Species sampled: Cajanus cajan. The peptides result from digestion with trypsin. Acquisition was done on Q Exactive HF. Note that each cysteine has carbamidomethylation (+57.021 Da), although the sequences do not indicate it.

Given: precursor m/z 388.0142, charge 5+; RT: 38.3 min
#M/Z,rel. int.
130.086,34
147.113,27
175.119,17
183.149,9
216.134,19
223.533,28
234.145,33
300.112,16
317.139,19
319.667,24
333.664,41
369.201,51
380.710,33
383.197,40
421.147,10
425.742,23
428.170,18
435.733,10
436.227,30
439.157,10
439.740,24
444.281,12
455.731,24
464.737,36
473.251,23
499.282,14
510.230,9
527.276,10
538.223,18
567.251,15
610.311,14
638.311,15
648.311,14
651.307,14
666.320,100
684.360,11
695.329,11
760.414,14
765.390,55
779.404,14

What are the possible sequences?
  VKEGDHVIIGQCRPLSK [99%]

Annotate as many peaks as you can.
| m/z | ion |
|---|---|
| 147.113 | y1 |
| 234.145 | y2 |
| 444.281 | y4 |
| 760.414 | y6 |
| 380.710 | y6++ |
| 473.251 | y8++ |
| 666.320 | b6 |
| 333.664 | b6++ |
| 765.390 | b7 |
| 383.197 | b7++ |
| 439.740 | b8++ |
| 130.086 | y1-NH3 |
| 216.134 | y2-H2O |
| 435.733 | y7-H2O++ |
| 436.227 | y7-NH3++ |
| 464.737 | y8-NH3++ |
| 648.311 | b6-H2O |
| 317.139 | internal CR |
| 439.157 | internal EGDH |
| 527.276 | internal CRPL |

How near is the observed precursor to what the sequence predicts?
Against the calculated m/z of 388.0145, the error is -0.7 ppm.

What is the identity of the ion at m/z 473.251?
m/z 473.251 = y8++; the last 8 residues (GQCRPLSK), charge 2+.

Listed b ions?
b6, b7 and b8.

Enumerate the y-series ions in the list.
y1, y2, y4, y6 and y8.